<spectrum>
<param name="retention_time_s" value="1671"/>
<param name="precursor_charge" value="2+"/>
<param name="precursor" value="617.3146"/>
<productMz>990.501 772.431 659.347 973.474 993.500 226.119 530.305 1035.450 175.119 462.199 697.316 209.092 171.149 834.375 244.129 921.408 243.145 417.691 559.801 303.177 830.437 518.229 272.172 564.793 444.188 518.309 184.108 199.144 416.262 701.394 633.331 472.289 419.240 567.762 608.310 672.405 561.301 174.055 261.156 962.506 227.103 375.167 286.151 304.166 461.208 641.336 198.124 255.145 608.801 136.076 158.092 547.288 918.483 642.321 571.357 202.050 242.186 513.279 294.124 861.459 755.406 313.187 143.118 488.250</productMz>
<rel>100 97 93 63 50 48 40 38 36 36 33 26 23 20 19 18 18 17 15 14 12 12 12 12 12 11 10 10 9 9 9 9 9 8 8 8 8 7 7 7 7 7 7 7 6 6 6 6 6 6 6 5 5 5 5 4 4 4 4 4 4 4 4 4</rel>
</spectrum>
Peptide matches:
1) DKW[+31.9898]IENLQR (confidence 0.90)
Elemental formula: C53H84N16O18; Explained intensity: 57%; Bonds covered: 8 of 8; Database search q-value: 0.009; From protein: Ras/Rap GTPase-activating protein SynGAP (Syngap1, F6SEU4); Organism: Mus musculus; Precursor neutral mass: 1232.615 Da; Order not shown by the fragments: none
Assignments: 175.119 -> y1+ | 303.177 -> y2+ | 416.262 -> y3+ | 530.305 -> y4+ | 659.347 -> y5+ | 772.431 -> y6+ | 990.501 -> y7+ | 559.801 -> y8++ | 244.129 -> b2+ | 462.199 -> b3+ | 158.092 -> y1-NH3+ | 286.151 -> y2-NH3+ | 513.279 -> y4-NH3+ | 641.336 -> y5-H2O+ | 642.321 -> y5-NH3+ | 755.406 -> y6-NH3+ | 973.474 -> y7-NH3+ | 226.119 -> b2-H2O+ | 227.103 -> b2-NH3+ | 444.188 -> b3-H2O+ | 608.310 -> precursor-H2O++ | 608.801 -> precursor-NH3++

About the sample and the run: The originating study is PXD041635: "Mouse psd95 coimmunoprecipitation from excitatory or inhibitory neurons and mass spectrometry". organism=Mus musculus. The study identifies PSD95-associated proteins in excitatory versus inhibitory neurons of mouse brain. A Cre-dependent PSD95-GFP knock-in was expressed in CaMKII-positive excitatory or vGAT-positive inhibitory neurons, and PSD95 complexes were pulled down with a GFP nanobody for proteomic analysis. Cleaved with trypsin. Instrument: LTQ, HCD.